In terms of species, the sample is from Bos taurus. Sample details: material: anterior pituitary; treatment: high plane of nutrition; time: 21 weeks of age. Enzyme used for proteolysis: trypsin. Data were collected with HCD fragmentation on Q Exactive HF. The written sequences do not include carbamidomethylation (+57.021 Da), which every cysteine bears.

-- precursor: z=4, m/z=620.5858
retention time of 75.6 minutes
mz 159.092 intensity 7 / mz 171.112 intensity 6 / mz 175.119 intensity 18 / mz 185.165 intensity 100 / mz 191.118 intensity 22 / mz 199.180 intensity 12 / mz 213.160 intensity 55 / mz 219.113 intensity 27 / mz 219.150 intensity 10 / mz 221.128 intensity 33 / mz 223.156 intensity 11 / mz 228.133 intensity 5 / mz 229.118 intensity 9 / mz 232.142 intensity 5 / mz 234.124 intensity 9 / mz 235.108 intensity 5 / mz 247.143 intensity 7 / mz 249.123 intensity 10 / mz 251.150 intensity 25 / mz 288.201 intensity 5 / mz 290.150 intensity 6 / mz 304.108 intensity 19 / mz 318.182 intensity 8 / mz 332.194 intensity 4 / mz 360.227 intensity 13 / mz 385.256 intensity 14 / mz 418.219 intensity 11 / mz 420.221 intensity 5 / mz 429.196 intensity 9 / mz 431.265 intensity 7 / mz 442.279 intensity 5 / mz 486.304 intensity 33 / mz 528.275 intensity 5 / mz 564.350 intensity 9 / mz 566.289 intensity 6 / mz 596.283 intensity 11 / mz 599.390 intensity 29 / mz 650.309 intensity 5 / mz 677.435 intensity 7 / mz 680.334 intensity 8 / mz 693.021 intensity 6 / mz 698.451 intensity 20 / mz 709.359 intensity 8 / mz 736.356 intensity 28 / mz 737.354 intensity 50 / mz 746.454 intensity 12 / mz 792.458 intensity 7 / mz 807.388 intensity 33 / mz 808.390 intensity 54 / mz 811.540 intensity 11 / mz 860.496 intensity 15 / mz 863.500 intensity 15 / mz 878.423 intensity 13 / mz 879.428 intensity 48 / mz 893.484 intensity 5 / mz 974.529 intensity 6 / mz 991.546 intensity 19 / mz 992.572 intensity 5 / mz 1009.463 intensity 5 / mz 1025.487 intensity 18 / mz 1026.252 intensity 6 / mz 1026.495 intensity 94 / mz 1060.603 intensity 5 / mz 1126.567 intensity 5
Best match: HLGAAERDFIHTASINFLTPLR
How sure: 90%
Chemical formula: C112H175N33O31
Calculated monoisotopic mass: 2478.3132 Da
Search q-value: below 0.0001
Protein: Endophilin-B2 (SH3GLB2, Q08DK5)
Protein positions: 124-145
Precursor neutral mass: 2478.314 Da
Annotated peaks:
mz 159.092 intensity 7 "unknown" / mz 171.112 intensity 6 "unknown" / mz 175.119 intensity 18 "y1" / mz 185.165 intensity 100 "unknown" / mz 191.118 intensity 22 "unknown" / mz 199.180 intensity 12 "unknown" / mz 213.160 intensity 55 "unknown" / mz 219.113 intensity 27 "unknown" / mz 219.150 intensity 10 "unknown" / mz 221.128 intensity 33 "unknown" / mz 223.156 intensity 11 "a2" / mz 228.133 intensity 5 "unknown" / mz 229.118 intensity 9 "unknown" / mz 232.142 intensity 5 "unknown" / mz 234.124 intensity 9 "unknown" / mz 235.108 intensity 5 "unknown" / mz 247.143 intensity 7 "unknown" / mz 249.123 intensity 10 "unknown" / mz 251.150 intensity 25 "b2" / mz 288.201 intensity 5 "y2" / mz 290.150 intensity 6 "b6++" / mz 304.108 intensity 19 "unknown" / mz 318.182 intensity 8 "unknown" / mz 332.194 intensity 4 "unknown" / mz 360.227 intensity 13 "unknown" / mz 385.256 intensity 14 "y3" / mz 418.219 intensity 11 "unknown" / mz 420.221 intensity 5 "unknown" / mz 429.196 intensity 9 "unknown" / mz 431.265 intensity 7 "unknown" / mz 442.279 intensity 5 "unknown" / mz 486.304 intensity 33 "y4" / mz 528.275 intensity 5 "unknown" / mz 564.350 intensity 9 "unknown" / mz 566.289 intensity 6 "unknown" / mz 596.283 intensity 11 "unknown" / mz 599.390 intensity 29 "y5" / mz 650.309 intensity 5 "unknown" / mz 677.435 intensity 7 "unknown" / mz 680.334 intensity 8 "unknown" / mz 693.021 intensity 6 "unknown" / mz 698.451 intensity 20 "unknown" / mz 709.359 intensity 8 "unknown" / mz 736.356 intensity 28 "unknown" / mz 737.354 intensity 50 "unknown" / mz 746.454 intensity 12 "y6" / mz 792.458 intensity 7 "unknown" / mz 807.388 intensity 33 "unknown" / mz 808.390 intensity 54 "unknown" / mz 811.540 intensity 11 "unknown" / mz 860.496 intensity 15 "y7" / mz 863.500 intensity 15 "unknown" / mz 878.423 intensity 13 "unknown" / mz 879.428 intensity 48 "unknown" / mz 893.484 intensity 5 "unknown" / mz 974.529 intensity 6 "unknown" / mz 991.546 intensity 19 "unknown" / mz 992.572 intensity 5 "unknown" / mz 1009.463 intensity 5 "unknown" / mz 1025.487 intensity 18 "unknown" / mz 1026.252 intensity 6 "unknown" / mz 1026.495 intensity 94 "unknown" / mz 1060.603 intensity 5 "y9" / mz 1126.567 intensity 5 "unknown"